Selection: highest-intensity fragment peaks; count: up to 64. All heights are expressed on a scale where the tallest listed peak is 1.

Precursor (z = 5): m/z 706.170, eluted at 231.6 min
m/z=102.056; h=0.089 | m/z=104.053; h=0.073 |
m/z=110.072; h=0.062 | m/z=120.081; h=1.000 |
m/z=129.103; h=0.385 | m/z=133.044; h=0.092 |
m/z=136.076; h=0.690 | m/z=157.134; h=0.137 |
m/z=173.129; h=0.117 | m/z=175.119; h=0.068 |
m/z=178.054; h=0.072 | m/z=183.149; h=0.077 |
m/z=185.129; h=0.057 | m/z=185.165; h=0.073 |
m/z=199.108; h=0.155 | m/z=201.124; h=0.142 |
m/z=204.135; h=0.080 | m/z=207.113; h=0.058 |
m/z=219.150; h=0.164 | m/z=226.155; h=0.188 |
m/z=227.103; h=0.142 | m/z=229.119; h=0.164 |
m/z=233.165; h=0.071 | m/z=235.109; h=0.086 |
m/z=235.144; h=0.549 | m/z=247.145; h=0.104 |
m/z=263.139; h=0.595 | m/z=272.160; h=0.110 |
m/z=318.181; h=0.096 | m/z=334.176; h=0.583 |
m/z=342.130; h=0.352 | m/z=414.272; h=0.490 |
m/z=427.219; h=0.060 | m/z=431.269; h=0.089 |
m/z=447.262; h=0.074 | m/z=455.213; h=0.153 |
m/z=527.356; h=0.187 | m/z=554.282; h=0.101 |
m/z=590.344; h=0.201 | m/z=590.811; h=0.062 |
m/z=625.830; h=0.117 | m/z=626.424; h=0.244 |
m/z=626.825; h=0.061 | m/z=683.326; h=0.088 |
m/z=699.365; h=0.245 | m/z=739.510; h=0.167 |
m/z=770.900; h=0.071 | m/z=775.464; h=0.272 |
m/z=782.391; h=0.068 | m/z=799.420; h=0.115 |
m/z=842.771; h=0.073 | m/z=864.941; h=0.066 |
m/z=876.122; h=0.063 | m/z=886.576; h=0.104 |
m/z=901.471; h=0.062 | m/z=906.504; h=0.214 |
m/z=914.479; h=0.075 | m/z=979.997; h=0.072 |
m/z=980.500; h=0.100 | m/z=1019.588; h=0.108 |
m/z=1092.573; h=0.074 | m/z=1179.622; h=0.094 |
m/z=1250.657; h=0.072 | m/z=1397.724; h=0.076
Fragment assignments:
| m/z | ion |
|---|---|
| 120.081 | imm. F |
| 136.076 | imm. Y |
| 263.139 | b2 |
| 334.176 | b3 |
| 235.144 | a2 |
| 342.130 | int. PED |
| 775.464 | y7 |
| 699.365 | y12^2 |
| 906.504 | y8 |
| 590.344 | y5 |
| 226.155 | int. PK |
| 219.150 | int. VF-28 |
| 229.119 | int. DL |
| 199.108 | int. PE-28 |
| 455.213 | int. LPED |
| 227.103 | int. PE |
| 201.124 | int. TV |
| 157.134 | int. AL-28 |
| 173.129 | int. TV-28 |
| 625.830 | y11^2 |
| 799.420 | y14^2 |
| 1019.588 | y9 |
| 247.145 | int. VF |
| 554.282 | int. PEDLV |
| 980.500 | y17^2 iso1 |
| 318.181 | int. VFA |
| 1179.622 | y10 |
| 133.044 | imm. C(cam) |
| 102.056 | imm. E |
| 683.326 | int. PEDLVE |
| 235.109 | int. YA |
| 1397.724 | y12 |
| 914.479 | y16^2 |
| 1092.573 | y19^2 |
| 447.262 | b4 |
| 842.771 | y22^3 |
| 104.053 | imm. M |
| 1250.657 | y11 |
| 979.997 | y17^2 |
| 864.941 | y15^2 |
| 901.471 | b8 |
| 207.113 | int. YA-28 |
| 185.129 | int. AL |
Putative IDs:
  VYALPEDLVEVNPKMVMTVFAC[+57.0215]LMGKGMKRV as its M+1 isotope 0.90
Calculated monoisotopic mass: 3524.8090 Da; Matched intensity: 75%; Source protein: Plastin-2 (LCP1, P13796); Location: 597-627; Neutral mass: 3525.814 Da (M+1 peak); Order taken from the database: V1-Y2, P5-L8, E10-N12, P13-K14, T18-V19, G25-K26, G27-V31

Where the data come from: Source species: Homo sapiens. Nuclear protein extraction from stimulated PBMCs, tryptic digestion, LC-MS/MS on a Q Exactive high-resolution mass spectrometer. The sample: material: peripheral blood mononuclear cells; treatment: inflammatory stimulation; extract: nuclear proteins; method: Q Exactive LC-MS/MS. The fragmentation method was HCD.